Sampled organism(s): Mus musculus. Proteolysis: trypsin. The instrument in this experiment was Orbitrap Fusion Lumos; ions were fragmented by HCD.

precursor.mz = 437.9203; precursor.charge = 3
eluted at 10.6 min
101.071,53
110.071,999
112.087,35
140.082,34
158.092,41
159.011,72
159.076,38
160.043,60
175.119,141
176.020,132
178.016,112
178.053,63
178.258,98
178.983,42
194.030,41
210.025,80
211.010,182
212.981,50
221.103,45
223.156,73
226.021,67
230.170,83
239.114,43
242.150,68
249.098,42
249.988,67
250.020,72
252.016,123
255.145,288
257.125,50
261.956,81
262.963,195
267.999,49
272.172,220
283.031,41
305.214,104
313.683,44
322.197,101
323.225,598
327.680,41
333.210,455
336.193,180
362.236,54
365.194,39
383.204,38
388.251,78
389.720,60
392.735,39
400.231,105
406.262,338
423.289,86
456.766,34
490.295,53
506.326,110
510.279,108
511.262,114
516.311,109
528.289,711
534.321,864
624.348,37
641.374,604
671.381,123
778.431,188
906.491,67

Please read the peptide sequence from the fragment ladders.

Precursor record: m/z 437.9203 | charge 3+ | neutral mass 1310.739 Da.

y ions: C-terminus first, starting mass water plus a proton (19.018):
y1 175.119: +156.101 = R
y2 272.172: +97.053 = P
y3 400.231: +128.059 = Q
y4 528.289: +128.058 = Q
y5 641.374: +113.085 = L/I
y6 778.431: +137.057 = H
y7 906.491: +128.060 = Q
From: last y ion; to: whole peptide (MH+); difference: 405.26 = T with the terminal +304.21

b ladder, read from the N-terminal end, beginning with a proton (1.007):
b1 406.262: +405.255 = T with the terminal +304.21
b2 534.321: +128.059 = Q
b3 671.381: +137.060 = H

With a calculated mass of 1310.738 Da, (+304.21)-TQHIQQPR is the matched peptide. The mass differences alone cannot distinguish L from I.

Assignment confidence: 99%
Matched peaks: 101.071 (Q immonium) | 110.071 (H immonium) | 112.087 (R-NH3 immonium) | 158.092 (y1-NH3) | 175.119 (y1) | 242.150 (internal-IQ) | 255.145 (y2-NH3) | 257.125 (internal-QQ) | 272.172 (y2) | 305.214 (intact tag) | 327.680 (b3-NH3^2) | 336.193 (b3^2) | 383.204 (y3-NH3) | 389.720 (y6^2) | 392.735 (b4^2) | 400.231 (y3) | 406.262 (b1) | 456.766 (b5^2) | 506.326 (a2) | 510.279 (y4-H2O) | 511.262 (y4-NH3) | 516.311 (b2-H2O) | 528.289 (y4) | 534.321 (b2) | 624.348 (y5-NH3) | 641.374 (y5) | 671.381 (b3) | 778.431 (y6) | 906.491 (y7)